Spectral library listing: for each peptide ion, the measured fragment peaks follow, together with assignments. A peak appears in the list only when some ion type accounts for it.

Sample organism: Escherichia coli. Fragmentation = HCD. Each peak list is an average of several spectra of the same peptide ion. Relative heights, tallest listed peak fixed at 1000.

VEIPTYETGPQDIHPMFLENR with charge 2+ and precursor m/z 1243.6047
peak 175.119 I=171 y1
peak 181.098 I=62 int PT-18
peak 199.108 I=64 int PT
peak 201.124 I=118 a2
peak 229.119 I=271 b2
peak 289.162 I=156 y2
peak 342.204 I=59 b3
peak 418.206 I=99 y3
peak 491.212 I=162 int PTYE
peak 531.291 I=98 y4
peak 592.267 I=77 int PTYET
peak 678.360 I=110 y5
peak 777.381 I=48 y13^2
peak 809.401 I=52 y6
peak 827.906 I=80 y14^2
peak 832.408 I=38 b7
peak 889.433 I=81 y7-17
peak 906.451 I=1000 y7
peak 973.963 I=48 y16^2
peak 974.463 I=72 y16^2 isotope
peak 1043.511 I=352 y8
peak 1064.504 I=99 y18-17^2
peak 1073.009 I=279 y18^2
peak 1073.509 I=436 y18^2 isotope
peak 1129.550 I=76 y19^2
peak 1156.598 I=300 y9
peak 1235.095 I=77 prec-17^2
peak 1271.624 I=79 y10
peak 1553.753 I=241 y13
peak 1580.766 I=112 b14
peak 1654.800 I=174 y14
peak 1783.851 I=124 y15
peak 1784.847 I=168 y15 isotope
Confidence: 99%

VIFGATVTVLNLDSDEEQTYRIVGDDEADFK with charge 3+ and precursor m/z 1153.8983
peak 276.135 I=182 int FGA
peak 294.182 I=1000 y2
peak 480.246 I=168 y4
peak 571.325 I=295 b6-18
peak 609.290 I=288 y5
peak 670.392 I=253 b7-18
peak 724.316 I=313 y6
peak 771.439 I=212 b8-18
peak 896.365 I=320 y8
peak 1058.966 I=292 y18^2
peak 1116.484 I=296 y19^2
peak 1173.026 I=226 y20^2
peak 1230.049 I=511 y21^2
peak 1286.593 I=779 y22^2
peak 1336.121 I=303 y23^2
peak 1436.184 I=319 y25^2
peak 1486.716 I=301 y26^2
peak 1487.198 I=459 y26^2 isotope
peak 1550.744 I=226 y28^2
peak 1624.281 I=200 y29^2
peak 1624.763 I=358 y29^2 isotope
Confidence: 99%

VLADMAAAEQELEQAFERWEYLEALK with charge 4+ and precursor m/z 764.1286
peak 213.161 I=549 b2
peak 242.187 I=127 y2-18
peak 260.198 I=327 y2
peak 300.157 I=178 int LAD
peak 331.236 I=372 y3
peak 399.224 I=147 b4
peak 460.276 I=204 y4
peak 530.265 I=140 b5
peak 601.300 I=339 b6
peak 604.326 I=155 y9^2
peak 668.847 I=142 y10^2
peak 672.341 I=458 b7
peak 736.430 I=274 y6
peak 742.385 I=465 y11^2
peak 777.904 I=452 y12^2
peak 833.422 I=222 y13-17^2
peak 841.935 I=639 y13^2
peak 872.425 I=164 b9
peak 897.448 I=158 y14-18^2
peak 906.456 I=1000 y14^2
peak 963.000 I=799 y15^2
peak 1000.481 I=128 b10
peak 1018.503 I=164 y16-18^2
peak 1027.520 I=626 y16^2
peak 1083.038 I=317 y17-17^2
peak 1091.551 I=353 y17^2
peak 1129.527 I=202 b11
peak 1156.076 I=216 y18^2
peak 1191.594 I=265 y19^2
peak 1225.584 I=145 b12-17
peak 1227.107 I=166 y20^2
Confidence: 99%

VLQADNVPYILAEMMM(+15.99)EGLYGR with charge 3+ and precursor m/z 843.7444
peak 101.071 I=255 imm Q
peak 102.055 I=81 imm E
peak 104.053 I=199 imm M
peak 136.076 I=267 imm Y
peak 157.133 I=81 int LA-28
peak 158.092 I=81 y1-17
peak 175.119 I=348 y1
peak 185.129 I=215 int LA
peak 185.165 I=423 a2
peak 197.128 I=198 int VP
peak 201.087 I=235 int AE
peak 213.160 I=259 b2
peak 230.077 I=84 int DN
peak 232.140 I=977 y2
peak 233.127 I=223 int PY-28
peak 242.150 I=130 int LQ
peak 261.123 I=490 int PY
peak 277.085 I=115 int M(+15.99)E
peak 301.114 I=121 int ADN
peak 314.171 I=201 int LAE
peak 341.218 I=280 b3
peak 374.208 I=386 int PYI
peak 378.177 I=73 y3-17
peak 395.203 I=791 y3
peak 400.181 I=188 int ADNV
peak 408.126 I=78 int MM(+15.99)E
peak 412.257 I=83 b4
peak 428.214 I=193 int LQAD
peak 486.715 I=89 y8^2
peak 487.291 I=158 int PYIL
peak 508.286 I=261 y4
peak 565.310 I=894 y5
peak 624.298 I=189 b6-17
peak 641.325 I=265 b6
peak 687.371 I=186 int PYILAE
peak 694.352 I=621 y6
peak 723.370 I=356 b7-17
peak 740.394 I=1000 b7
peak 777.388 I=393 y7-64
peak 841.386 I=508 y7
peak 908.427 I=542 y8-64
peak 972.426 I=557 y8
peak 983.484 I=74 b9-17
peak 1000.510 I=460 b9
peak 1039.469 I=359 y9-64
peak 1103.467 I=314 y9
peak 1113.594 I=407 b10
peak 1168.508 I=324 y10-64
peak 1232.506 I=290 y10
peak 1239.549 I=358 y11-64
peak 1303.539 I=296 y11
peak 1352.637 I=160 y12-64
peak 1416.630 I=167 y12
Confidence: 98%